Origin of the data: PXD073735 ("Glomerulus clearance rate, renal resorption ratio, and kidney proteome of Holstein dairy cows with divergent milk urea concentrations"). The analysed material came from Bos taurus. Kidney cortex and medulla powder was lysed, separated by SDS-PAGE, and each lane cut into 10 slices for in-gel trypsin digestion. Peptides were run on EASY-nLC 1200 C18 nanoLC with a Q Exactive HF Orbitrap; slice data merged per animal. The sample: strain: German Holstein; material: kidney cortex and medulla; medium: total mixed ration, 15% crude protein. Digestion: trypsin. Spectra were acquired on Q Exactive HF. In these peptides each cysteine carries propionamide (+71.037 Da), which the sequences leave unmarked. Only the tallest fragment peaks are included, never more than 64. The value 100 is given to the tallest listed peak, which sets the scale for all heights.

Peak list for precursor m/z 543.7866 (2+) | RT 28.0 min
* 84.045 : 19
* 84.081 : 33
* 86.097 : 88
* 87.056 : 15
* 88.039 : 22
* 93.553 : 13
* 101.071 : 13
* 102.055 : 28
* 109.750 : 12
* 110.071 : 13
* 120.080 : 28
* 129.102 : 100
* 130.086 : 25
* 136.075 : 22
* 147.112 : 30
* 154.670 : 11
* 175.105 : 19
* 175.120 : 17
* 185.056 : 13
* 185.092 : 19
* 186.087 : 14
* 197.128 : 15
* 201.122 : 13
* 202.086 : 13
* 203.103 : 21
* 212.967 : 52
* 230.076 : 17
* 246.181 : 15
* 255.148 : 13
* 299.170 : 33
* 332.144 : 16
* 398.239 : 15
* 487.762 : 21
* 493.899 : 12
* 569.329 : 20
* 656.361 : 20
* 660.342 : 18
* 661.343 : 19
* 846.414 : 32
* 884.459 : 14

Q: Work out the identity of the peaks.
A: imm(E-H2O) = 84.05; imm(K-NH3) = 84.08; imm(E) = 102.06; y1-H2O = 129.10; y1-NH3 = 130.09; y1 = 147.11; a2 = 175.11; b2-H2O = 185.09; b2 = 203.10; y2 = 246.18; b3 = 332.14; y5 = 569.33; y6 = 656.36

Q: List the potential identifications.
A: TTEVSPPEVK
Confidence: almost certain